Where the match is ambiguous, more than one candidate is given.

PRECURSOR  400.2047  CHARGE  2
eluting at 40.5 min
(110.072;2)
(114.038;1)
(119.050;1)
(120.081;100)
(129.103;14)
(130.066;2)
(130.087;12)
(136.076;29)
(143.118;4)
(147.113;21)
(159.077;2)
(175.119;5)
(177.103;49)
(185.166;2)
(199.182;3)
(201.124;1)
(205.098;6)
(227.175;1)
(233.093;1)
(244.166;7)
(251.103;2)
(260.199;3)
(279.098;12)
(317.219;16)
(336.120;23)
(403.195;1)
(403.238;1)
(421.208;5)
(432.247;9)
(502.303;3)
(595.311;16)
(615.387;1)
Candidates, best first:
#1 GFYDGLK, 0.99
Precursor mass error: +4.6 ppm; Share of listed intensity explained: 88%; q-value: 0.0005; Protein: Uncharacterized protein (FUT82_12870, A0A0B7GZW9); Residues: 114-120; Observed mass: 798.395 Da; Order taken from the database: G1-F2
Matched peaks:
120.08 imm F
129.10 y1-18
130.09 y1-17
136.08 imm Y
147.11 y1
177.10 a2
205.10 b2
251.10 YD-28 internal
260.20 y2
279.10 YD internal
317.22 y3
336.12 YDG internal
432.25 y4
595.31 y5

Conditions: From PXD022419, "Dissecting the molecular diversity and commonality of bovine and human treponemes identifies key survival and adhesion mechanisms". Recorded for this sample: material: cell pellet. Protease: trypsin. Instrument: Q Exactive.